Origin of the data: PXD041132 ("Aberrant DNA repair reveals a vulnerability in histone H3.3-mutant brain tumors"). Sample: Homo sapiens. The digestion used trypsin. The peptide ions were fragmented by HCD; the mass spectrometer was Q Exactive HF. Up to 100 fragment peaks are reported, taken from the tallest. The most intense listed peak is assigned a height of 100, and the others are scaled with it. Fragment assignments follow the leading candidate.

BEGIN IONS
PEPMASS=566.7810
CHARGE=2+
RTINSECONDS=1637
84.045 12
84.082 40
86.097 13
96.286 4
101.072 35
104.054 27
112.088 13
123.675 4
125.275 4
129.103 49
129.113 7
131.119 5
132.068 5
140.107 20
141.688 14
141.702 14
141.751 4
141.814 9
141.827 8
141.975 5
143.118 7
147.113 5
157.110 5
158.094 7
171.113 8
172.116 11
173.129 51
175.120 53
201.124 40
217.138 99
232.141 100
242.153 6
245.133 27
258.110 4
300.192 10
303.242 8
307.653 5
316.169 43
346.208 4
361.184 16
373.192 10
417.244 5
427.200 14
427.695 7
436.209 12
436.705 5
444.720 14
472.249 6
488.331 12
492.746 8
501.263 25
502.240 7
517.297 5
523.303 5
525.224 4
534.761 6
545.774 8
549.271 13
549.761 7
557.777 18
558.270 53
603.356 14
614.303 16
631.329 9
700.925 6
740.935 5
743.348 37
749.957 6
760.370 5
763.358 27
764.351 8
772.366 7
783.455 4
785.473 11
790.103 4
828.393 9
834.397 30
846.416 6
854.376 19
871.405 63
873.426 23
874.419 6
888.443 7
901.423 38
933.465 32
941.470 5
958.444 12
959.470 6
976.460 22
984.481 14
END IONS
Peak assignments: {"175.120": "y1", "232.141": "y2", "361.184": "y3", "631.329": "y5", "316.169": "y5++", "760.370": "y6", "444.720": "y7++", "501.263": "y8++", "245.133": "b2", "373.192": "b3", "502.240": "b4", "901.423": "b7", "958.444": "b8", "157.110": "y1-H2O", "158.094": "y1-NH3", "614.303": "y5-NH3", "307.653": "y5-NH3++", "743.348": "y6-NH3", "871.405": "y7-NH3", "436.209": "y7-NH3++", "984.481": "y8-NH3", "492.746": "y8-NH3++", "217.138": "a2", "873.426": "a7", "557.777": "precursor-H2O++", "558.270": "precursor-NH3++", "242.153": "internal LQ", "258.110": "internal QE", "84.045": "imm. E-H2O", "86.097": "imm. L/I", "101.072": "imm. Q", "104.054": "imm. M", "112.088": "imm. R-NH3", "129.113": "imm. R"}
Matches:
* MLQENREGR	confident
Mods: none; Molecular formula: C44H77N17O16S; Source protein: PDZ and LIM domain protein 2 (PDLIM2, Q96JY6); Protein positions: 225-233; Taxon: Homo sapiens; Neutral mass: 1131.547 Da; Order not fixed by the main ion series: N5-R6
Likely also present: TVVAGSSDAAQK, charge 2, m/z 567.30; its peaks: y1 147.113, b2 201.124, b3 300.192, y3 346.208, y4 417.244, y8 763.358, y9 834.397, y10 933.465